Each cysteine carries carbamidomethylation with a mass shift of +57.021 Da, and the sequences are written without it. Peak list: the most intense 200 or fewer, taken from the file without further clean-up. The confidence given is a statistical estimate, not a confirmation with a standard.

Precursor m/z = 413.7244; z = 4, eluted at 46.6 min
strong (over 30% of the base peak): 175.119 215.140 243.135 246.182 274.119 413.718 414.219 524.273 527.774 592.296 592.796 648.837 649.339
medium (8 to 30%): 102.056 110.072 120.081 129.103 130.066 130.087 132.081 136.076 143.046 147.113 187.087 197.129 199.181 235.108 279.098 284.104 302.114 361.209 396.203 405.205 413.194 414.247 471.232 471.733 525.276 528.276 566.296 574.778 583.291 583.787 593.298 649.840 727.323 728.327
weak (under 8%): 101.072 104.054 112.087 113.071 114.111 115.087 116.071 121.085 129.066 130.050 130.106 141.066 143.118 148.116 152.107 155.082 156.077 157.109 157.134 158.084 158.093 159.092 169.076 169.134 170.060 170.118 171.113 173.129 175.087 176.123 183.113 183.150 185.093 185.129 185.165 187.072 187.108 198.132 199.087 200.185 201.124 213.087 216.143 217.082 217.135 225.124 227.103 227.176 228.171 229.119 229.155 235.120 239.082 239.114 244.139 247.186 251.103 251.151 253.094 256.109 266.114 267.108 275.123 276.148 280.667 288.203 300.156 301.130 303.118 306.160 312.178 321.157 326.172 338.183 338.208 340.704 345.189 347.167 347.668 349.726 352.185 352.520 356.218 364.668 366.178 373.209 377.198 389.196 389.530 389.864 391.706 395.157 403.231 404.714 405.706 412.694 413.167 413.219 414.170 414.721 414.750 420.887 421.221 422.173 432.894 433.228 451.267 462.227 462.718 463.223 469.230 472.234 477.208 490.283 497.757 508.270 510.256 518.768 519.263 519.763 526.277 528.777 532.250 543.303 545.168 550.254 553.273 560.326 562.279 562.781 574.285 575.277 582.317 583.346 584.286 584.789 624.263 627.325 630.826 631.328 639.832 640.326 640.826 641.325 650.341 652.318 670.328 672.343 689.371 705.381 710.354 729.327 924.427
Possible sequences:
1. LELLELDHEQTRR, 0.99
Modifications: none
Theoretical neutral mass: 1650.8689 Da
Mass error: -0.3 ppm
Matched intensity: 45%
Species: Homo sapiens
Observed mass: 1650.868 Da
Annotated peaks: 101.072 immonium Q | 102.056 immonium E | 110.072 immonium H | 112.087 immonium R-NH3 | 157.109 y1-H2O | 158.093 y1-NH3 | 175.119 y1 | 176.123 y1 iso1 | 199.181 internal LL-CO | 200.185 internal LL-CO iso1 | 201.124 internal LD-CO | 215.140 a2 | 216.143 a2 iso1 | 225.124 b2-H2O | 227.176 internal LL | 229.119 internal LD | 239.114 internal HE-CO | 243.135 b2 | 244.139 b2 iso1 | 253.094 internal DH | 267.108 internal HE | 276.148 y6^3 | 280.667 y4^2 | 338.208 b3-H2O | 345.189 y5^2 | 352.185 y8^3 | 352.520 y8^3 iso1 | 356.218 b3 | 366.178 internal LDH | 404.714 y6-H2O^2 | 405.205 y6-NH3^2 | 405.706 y6-NH3^2 iso1 | 432.894 y10^3 | 433.228 y10^3 iso1 | 462.227 y7-H2O^2 | 462.718 y7-NH3^2 | 463.223 y7-NH3^2 iso1 | 471.232 y7^2 | 471.733 y7^2 iso1 | 472.234 y7^2 iso2 | 518.768 y8-H2O^2 | 519.263 y8-NH3^2 | 519.763 y8-NH3^2 iso1 | 527.774 y8^2 | 528.276 y8^2 iso1 | 528.777 y8^2 iso2 | 543.303 y4-NH3 | 560.326 y4 | 583.291 y9-H2O^2 | 592.296 y9^2 | 592.796 y9^2 iso1 | 593.298 y9^2 iso2 | 639.832 y10-H2O^2 | 640.326 y10-NH3^2 | 640.826 y10-NH3^2 iso1 | 641.325 y10-NH3^2 iso2 | 648.837 y10^2 | 649.339 y10^2 iso1 | 649.840 y10^2 iso2 | 650.341 y10^2 iso3 | 672.343 y5-NH3 | 689.371 y5 | 705.381 y11^2 | 924.427 y7-NH3

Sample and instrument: Origin (species): Homo sapiens. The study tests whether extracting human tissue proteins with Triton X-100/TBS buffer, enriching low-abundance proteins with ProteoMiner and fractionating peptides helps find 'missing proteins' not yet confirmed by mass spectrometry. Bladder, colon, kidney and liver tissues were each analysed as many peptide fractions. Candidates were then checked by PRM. Conditions of this sample: material: kidney tissue; method: LC-MS/MS, Q Exactive HF. The protein sample was treated with trypsin for digestion. The fragments were produced by HCD.